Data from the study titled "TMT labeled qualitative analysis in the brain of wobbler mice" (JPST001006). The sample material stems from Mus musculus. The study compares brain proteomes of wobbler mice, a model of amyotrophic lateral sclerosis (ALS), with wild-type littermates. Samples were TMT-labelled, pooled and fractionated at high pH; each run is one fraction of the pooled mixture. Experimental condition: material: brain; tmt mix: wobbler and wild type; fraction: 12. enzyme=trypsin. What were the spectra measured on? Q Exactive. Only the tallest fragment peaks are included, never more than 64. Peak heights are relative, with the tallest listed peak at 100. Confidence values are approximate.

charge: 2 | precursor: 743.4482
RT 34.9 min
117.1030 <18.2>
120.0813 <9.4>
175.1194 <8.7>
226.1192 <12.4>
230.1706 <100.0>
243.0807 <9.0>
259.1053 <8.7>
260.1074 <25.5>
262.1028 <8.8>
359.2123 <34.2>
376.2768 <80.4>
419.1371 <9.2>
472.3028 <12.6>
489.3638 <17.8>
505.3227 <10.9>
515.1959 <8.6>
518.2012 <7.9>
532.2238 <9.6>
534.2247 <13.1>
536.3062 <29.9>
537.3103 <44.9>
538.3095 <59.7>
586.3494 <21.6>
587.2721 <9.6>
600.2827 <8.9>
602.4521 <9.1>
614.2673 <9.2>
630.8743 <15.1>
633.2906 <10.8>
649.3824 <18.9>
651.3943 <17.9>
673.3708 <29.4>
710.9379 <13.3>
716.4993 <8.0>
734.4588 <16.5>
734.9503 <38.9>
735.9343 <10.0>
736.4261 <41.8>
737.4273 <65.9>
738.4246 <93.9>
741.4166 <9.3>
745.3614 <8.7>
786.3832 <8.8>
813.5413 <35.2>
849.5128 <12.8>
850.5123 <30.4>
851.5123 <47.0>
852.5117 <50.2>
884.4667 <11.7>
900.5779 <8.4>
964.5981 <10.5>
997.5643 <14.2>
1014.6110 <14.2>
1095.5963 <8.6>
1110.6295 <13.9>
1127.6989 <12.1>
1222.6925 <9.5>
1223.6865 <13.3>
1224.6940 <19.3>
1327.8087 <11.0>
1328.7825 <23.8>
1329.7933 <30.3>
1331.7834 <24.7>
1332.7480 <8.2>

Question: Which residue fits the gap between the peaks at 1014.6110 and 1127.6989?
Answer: Gap: 113.0879 | Match: leucine or isoleucine (L/I) | Residue mass: 113.0841

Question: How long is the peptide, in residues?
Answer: Its length is 9 residues.

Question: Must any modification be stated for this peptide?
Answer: Yes, the peptide bears a TMT 6/10/11-plex tag on the N-terminus and a TMT 6/10/11-plex tag on K9.

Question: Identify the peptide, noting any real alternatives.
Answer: [TMT6plex]-EINSPNLLK[TMT6plex]
Est. probability: 0.90

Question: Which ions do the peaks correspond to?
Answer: whole tag 230.17 | b1 359.21 | y1 376.28 | b2 472.30 | y2 489.36 | b3 586.35 | y3 602.45 | b4 673.37 | y4 716.50 | prec-18^2 734.46 | prec-17^2 734.95 | y5 813.54 | b6 884.47 | y6 900.58 | b7 997.56 | y7 1014.61 | b8 1110.63 | y8 1127.70

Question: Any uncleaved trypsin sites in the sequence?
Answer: Missed sites: 0.